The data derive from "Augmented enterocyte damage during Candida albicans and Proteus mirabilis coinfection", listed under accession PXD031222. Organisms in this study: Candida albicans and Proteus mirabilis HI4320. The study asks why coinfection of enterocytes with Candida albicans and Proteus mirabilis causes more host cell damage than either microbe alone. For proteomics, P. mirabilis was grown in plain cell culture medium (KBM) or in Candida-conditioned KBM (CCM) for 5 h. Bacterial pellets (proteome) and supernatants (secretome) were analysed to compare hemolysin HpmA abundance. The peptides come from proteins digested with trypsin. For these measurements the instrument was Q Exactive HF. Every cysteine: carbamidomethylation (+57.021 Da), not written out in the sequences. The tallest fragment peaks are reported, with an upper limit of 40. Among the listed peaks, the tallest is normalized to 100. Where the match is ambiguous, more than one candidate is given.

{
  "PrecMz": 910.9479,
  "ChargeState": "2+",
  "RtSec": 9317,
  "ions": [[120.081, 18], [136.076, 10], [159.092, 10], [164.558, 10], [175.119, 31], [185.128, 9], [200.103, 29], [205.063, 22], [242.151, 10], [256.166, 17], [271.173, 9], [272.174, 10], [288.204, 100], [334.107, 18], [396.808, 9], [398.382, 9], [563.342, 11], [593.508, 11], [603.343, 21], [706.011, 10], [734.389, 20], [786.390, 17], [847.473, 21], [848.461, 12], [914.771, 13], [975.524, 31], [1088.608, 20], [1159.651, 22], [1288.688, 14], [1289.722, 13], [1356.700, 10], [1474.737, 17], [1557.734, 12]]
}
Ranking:
* AQM(ox)GEEALQLMLSDLR (prob. 99%)
PTMs: oxidation on M3 | Formula: C75H129N21O27S2 | Calculated monoisotopic mass: 1819.8808 Da | Bond coverage: 11 of 15 | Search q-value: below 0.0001 | Protein: Periplasmic chaperone PpiD (ppiD, B4EU57) | Species: Proteus mirabilis | Observed mass: 1819.881 Da
Peak labels:
| m/z | ion |
|---|---|
| 175.119 | y(1) |
| 185.128 | int AL |
| 200.103 | b(2) |
| 205.063 | int M(ox)G |
| 242.151 | int LQ |
| 271.173 | y(2)-17 |
| 288.204 | y(2) |
| 334.107 | int M(ox)GE |
| 603.343 | y(5) |
| 734.389 | y(6) |
| 847.473 | y(7) |
| 975.524 | y(8) |
| 1088.608 | y(9) |
| 1159.651 | y(10) |
| 1288.688 | y(11) |
| 1474.737 | y(13) |